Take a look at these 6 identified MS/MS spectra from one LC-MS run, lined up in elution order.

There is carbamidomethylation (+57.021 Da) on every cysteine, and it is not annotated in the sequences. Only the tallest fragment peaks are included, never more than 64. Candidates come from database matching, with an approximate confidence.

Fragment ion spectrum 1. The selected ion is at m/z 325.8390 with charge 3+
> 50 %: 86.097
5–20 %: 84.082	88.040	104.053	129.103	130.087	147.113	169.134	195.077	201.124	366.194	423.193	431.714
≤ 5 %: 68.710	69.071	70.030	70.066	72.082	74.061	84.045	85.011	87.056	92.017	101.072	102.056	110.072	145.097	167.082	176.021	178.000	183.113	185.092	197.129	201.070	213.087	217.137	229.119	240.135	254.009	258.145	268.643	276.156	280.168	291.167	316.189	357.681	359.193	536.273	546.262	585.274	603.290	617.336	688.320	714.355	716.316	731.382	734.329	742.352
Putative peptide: IMNNRAEK (0.99)
Calculated mass: 974.4967 Da
Taxon: Mus musculus
Precursor neutral mass: 974.495 Da
Labelled peaks:
147.113 → y1 +K
74.061 → y1(2+)
276.156 → y2 +E
617.336 → y5 +NRA
731.382 → y6 +N
366.194 → y6(2+)
431.714 → y7(2+) +M
129.103 → y1-H2O
130.087 → y1-NH3
258.145 → y2-H2O
714.355 → y6-NH3
357.681 → y6-NH3(2+)
217.137 → a2
84.045 → immonium E-H2O
84.082 → immonium K-NH3
86.097 → immonium L/I
87.056 → immonium N
102.056 → immonium E
104.053 → immonium M

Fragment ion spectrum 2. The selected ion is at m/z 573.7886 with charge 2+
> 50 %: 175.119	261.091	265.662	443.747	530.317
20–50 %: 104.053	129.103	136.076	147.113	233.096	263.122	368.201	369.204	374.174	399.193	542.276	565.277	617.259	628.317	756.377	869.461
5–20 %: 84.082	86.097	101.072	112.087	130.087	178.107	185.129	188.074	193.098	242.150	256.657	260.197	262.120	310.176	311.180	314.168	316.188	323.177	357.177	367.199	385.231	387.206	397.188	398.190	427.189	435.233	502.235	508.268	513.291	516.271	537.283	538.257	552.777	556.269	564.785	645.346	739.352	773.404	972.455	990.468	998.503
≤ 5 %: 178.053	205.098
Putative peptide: MELQDQARR (0.99)
Calculated mass: 1145.5611 Da
Taxon: Mus musculus
Precursor neutral mass: 1145.563 Da
Labelled peaks:
175.119 → y1 +R
530.317 → y4 +QAR
265.662 → y4(2+)
645.346 → y5 +D
323.177 → y5(2+)
773.404 → y6 +Q
387.206 → y6(2+)
443.747 → y7(2+) +L
508.268 → y8(2+) +E
261.091 → b2 +ME
374.174 → b3 +L
502.235 → b4 +Q
617.259 → b5 +D
972.455 → b8 +QAR
385.231 → y3-NH3
513.291 → y4-NH3
628.317 → y5-NH3
314.168 → y5-H2O(2+)
756.377 → y6-NH3
869.461 → y7-NH3
435.233 → y7-NH3(2+)
998.503 → y8-NH3
233.096 → a2
564.785 → precursor-H2O(2+)
565.277 → precursor-NH3(2+)
242.150 → internal LQ
357.177 → internal LQD
86.097 → immonium L/I
101.072 → immonium Q
104.053 → immonium M
112.087 → immonium R-NH3

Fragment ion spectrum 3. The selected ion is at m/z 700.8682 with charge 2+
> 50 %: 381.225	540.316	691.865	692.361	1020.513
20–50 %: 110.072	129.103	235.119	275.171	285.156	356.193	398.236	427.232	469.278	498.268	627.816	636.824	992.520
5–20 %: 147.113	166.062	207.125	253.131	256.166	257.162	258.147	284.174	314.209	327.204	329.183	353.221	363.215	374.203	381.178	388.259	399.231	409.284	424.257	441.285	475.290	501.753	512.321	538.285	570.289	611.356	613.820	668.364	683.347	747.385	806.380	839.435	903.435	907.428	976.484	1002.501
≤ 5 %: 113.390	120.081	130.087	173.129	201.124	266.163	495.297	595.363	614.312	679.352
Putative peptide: NRESYGVTLPHK (0.90)
Calculated mass: 1399.7208 Da
Taxon: Mus musculus
Precursor neutral mass: 1399.722 Da
Labelled peaks:
147.113 → y1 +K
284.174 → y2 +H
381.225 → y3 +P
595.363 → y5 +TL
806.380 → b7
907.428 → b8 +T
1020.513 → b9 +L
627.816 → b11(2+) +PH
129.103 → y1-H2O
130.087 → y1-NH3
266.163 → y2-H2O
363.215 → y3-H2O
1002.501 → b9-H2O
501.753 → b9-H2O(2+)
992.520 → a9
691.865 → precursor-H2O(2+)
692.361 → precursor-NH3(2+)
258.147 → internal GVT
314.209 → internal VTL
110.072 → immonium H

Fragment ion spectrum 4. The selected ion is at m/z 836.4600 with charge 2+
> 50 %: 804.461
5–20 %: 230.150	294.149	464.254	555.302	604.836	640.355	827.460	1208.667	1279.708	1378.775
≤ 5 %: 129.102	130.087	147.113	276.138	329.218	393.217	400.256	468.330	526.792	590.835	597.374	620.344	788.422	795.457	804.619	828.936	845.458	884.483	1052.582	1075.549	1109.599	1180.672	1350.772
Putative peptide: RVLVETEGPAGVAVM(ox)K (0.99)
Calculated mass: 1670.9025 Da
Taxon: Mus musculus
Precursor neutral mass: 1670.905 Da
Labelled peaks:
147.113 → y1 +K
294.149 → y2 +M(ox)
393.217 → y3 +V
464.254 → y4 +A
620.344 → y6 +GV
845.458 → y9 +GPA
1075.549 → y11 +TE
468.330 → b4
597.374 → b5 +E
827.460 → b7 +TE
884.483 → b8 +G
1052.582 → b10 +PA
526.792 → b10(2+)
1109.599 → b11 +G
555.302 → b11(2+)
1208.667 → b12 +V
604.836 → b12(2+)
1279.708 → b13 +A
640.355 → b13(2+)
1378.775 → b14 +V
129.102 → y1-H2O
130.087 → y1-NH3
230.150 → y2-CH4SO
276.138 → y2-H2O
329.218 → y3-CH4SO
400.256 → y4-CH4SO
1180.672 → a12
1350.772 → a14
804.461 → precursor-CH4SO(2+)

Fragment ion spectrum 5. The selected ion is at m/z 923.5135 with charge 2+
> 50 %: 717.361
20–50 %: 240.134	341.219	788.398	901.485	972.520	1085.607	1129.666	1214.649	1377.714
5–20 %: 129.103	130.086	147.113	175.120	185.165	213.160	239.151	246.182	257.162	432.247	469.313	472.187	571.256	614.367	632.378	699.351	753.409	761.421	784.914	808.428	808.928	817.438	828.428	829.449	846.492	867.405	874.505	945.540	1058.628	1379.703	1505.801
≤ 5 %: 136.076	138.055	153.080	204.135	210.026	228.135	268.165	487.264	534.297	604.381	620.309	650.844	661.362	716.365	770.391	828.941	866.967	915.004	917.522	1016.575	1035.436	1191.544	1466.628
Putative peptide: LVQKYEIALAPGMGEVK (0.99)
Calculated mass: 1845.0070 Da
Taxon: Mus musculus
Precursor neutral mass: 1845.012 Da
Labelled peaks:
147.113 → y1 +K
246.182 → y2 +V
432.247 → y4 +GE
620.309 → y6 +GM
717.361 → y7 +P
788.398 → y8 +A
901.485 → y9 +L
972.520 → y10 +A
1085.607 → y11 +I
1214.649 → y12 +E
1377.714 → y13 +Y
1505.801 → y14 +K
753.409 → y14(2+)
817.438 → y15(2+) +Q
866.967 → y16(2+) +V
213.160 → b2 +LV
341.219 → b3 +Q
469.313 → b4 +K
632.378 → b5 +Y
761.421 → b6 +E
874.505 → b7 +I
945.540 → b8 +A
1058.628 → b9 +L
1129.666 → b10 +A
129.103 → y1-H2O
130.086 → y1-NH3
699.351 → y7-H2O
770.391 → y8-H2O
534.297 → y11-H2O(2+)
808.428 → y15-H2O(2+)
808.928 → y15-NH3(2+)
614.367 → b5-H2O
185.165 → a2
604.381 → a5
915.004 → precursor-NH3(2+)
228.135 → internal VQ
257.162 → internal QK
472.187 → internal PGMGE
571.256 → internal PGMGEV
136.076 → immonium Y

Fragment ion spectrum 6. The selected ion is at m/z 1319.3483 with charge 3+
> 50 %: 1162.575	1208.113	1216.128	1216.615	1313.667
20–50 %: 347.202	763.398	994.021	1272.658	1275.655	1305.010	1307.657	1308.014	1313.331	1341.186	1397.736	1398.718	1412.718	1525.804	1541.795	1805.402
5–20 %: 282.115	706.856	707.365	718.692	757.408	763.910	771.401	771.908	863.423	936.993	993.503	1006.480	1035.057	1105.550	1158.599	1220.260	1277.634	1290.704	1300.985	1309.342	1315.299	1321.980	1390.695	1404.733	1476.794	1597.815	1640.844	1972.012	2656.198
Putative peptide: TRLSTETGFALLGGHPSFLTTQDIHLGVNESLTDTAR (0.90)
Calculated mass: 3955.0076 Da
Taxon: Mus musculus
Precursor neutral mass: 3955.023 Da
Labelled peaks:
347.202 → y3 +TAR
763.398 → y7
1006.480 → y9 +NE
1105.550 → y10 +V
1162.575 → y11 +G
1275.655 → y12 +L
1412.718 → y13 +H
706.856 → y13(2+)
1525.804 → y14 +I
1640.844 → y15 +D
1208.113 → y22(2+)
993.503 → b9
1290.704 → b12 +ALL
1404.733 → b14 +GG
1541.795 → b15 +H
771.401 → b15(2+)
936.993 → b18(2+) +PSF
1158.599 → b22(2+)
1216.128 → b23(2+) +D
1272.658 → b24(2+) +I
1341.186 → b25(2+) +H
1397.736 → b26(2+) +L
1805.402 → b34(2+)
1035.057 → b20-H2O(2+)
1313.331 → precursor-H2O(3+)
1313.667 → precursor-NH3(3+)
771.908 → b15(2+) iso1

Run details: The sample analysed here came from Mus musculus. Sample details: material: primary hepatocytes; genotype: liver-specific Cluh knockout. Cleavage enzyme: trypsin. The spectra come from Q Exactive, and fragmentation was by HCD.